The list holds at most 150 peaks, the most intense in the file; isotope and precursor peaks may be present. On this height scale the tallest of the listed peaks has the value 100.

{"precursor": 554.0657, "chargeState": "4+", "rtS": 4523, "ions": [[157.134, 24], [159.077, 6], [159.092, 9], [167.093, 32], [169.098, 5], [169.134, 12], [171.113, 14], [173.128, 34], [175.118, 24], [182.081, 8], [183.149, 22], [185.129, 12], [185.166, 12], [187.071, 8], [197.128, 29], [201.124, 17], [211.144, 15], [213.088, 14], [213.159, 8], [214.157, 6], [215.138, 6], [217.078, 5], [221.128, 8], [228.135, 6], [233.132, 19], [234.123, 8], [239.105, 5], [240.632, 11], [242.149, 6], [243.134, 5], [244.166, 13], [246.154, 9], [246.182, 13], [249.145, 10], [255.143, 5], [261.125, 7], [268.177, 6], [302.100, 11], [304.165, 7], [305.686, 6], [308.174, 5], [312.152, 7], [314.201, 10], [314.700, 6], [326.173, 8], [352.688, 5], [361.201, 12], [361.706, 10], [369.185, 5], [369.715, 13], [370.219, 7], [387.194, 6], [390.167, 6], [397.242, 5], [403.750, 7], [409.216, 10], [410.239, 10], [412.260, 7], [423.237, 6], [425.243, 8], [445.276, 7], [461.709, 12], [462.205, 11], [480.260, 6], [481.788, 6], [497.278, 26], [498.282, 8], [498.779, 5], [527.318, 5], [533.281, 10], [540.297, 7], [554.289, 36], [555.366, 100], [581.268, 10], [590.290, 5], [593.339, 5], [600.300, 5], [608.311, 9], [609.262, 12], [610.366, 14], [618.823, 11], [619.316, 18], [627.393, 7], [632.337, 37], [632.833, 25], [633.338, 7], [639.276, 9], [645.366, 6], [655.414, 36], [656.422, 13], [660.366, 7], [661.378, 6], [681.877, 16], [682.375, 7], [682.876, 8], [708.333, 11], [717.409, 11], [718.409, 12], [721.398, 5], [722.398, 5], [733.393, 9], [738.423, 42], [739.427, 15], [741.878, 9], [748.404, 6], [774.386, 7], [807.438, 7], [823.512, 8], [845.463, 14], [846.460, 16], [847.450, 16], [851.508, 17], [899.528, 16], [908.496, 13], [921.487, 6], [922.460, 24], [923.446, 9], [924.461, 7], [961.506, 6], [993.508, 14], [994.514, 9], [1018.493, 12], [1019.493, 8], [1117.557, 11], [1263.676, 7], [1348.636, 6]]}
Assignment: KRPDIQIVGEDLH[Carbamidomethyl]PLAQVK, probability 0.85 or other, probability 0.15
Formula: C98H165N29O29
Calculated monoisotopic mass: 2212.2328 Da
Bond coverage: 10 of 18
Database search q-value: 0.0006
Protein match: ABC-type transporter, periplasmic component: HAAT family (Rmet_1862, Q1LM85)
Residues: 201-219
Precursor neutral mass: 2212.234 Da
What each peak is: 738.423 [b6]; 632.337 [y11^2+]; 655.414 [y6]; 497.278 [b4]; 632.833 [y11^2+ isotope]; 851.508 [b7]; 681.877 [y12^2+]; 739.427 [b6 isotope]; 610.366 [b5]; 369.715 [b6^2+]; 246.182 [y2]; 656.422 [y6 isotope]; 361.201 [b6-NH3^2+]; 240.632 [b4-NH3^2+]; 302.100 [GED internal]; 410.239 [PLAQ internal]; 249.145 [b4^2+]; 361.706 [b6-NH3^2+ isotope]; 425.243 [y7^2+]; 823.512 [a7]; 498.282 [b4 isotope]; 682.876 [y12^2+ 2nd isotope]; 326.173 [PDI internal]; 682.375 [y12^2+ isotope]; 370.219 [b6^2+ isotope]; 445.276 [y4]; 633.338 [y11^2+ 2nd isotope]; 1263.676 [y11]; 305.686 [b5^2+]; 481.788 [y8^2+]; 268.177 [b2-NH3]; 480.260 [b4-NH3]; 593.339 [b5-NH3]; 721.398 [b6-NH3]; 369.185 [RPD internal]

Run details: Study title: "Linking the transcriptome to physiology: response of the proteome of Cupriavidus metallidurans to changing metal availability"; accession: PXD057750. Species: Cupriavidus metallidurans CH34. Proteins were digested with trypsin. Run on Orbitrap Exploris 480, fragmented with HCD.